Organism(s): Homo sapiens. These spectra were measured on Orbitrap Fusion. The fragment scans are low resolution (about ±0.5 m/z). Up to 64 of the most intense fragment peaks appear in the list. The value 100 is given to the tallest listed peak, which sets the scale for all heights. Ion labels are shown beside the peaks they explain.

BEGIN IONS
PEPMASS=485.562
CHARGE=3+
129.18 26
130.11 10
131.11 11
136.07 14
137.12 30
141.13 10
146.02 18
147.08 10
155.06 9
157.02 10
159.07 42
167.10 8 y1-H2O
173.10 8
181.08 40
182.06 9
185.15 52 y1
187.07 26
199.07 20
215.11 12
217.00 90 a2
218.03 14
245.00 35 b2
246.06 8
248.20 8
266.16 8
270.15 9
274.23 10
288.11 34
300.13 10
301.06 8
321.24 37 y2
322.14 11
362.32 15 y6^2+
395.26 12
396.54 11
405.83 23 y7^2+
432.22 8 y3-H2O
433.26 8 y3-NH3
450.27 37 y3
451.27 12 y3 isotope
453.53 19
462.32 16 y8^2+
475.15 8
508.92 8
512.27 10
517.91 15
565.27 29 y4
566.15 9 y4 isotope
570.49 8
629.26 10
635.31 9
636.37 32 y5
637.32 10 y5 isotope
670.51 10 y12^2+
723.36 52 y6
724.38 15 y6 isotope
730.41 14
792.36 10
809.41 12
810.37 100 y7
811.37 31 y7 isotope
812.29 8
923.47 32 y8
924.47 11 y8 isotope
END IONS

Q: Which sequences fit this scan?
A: DETGELSSADEK[Label:13C(6)15N(2)]R[Label:13C(6)15N(4)]
Chance of being right: 99%

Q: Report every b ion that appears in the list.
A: b2.

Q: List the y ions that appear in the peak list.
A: y1, y2, y3, y4, y5, y6, y7, y8 and y12.

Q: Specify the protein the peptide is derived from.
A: Regulator of nonsense transcripts 1 (UPF1, Q92900), residues 593 to 605.

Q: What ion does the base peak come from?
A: Assignment for m/z 810.37: y7, i.e. the last 7 residues (SSADEKR), charge 1+.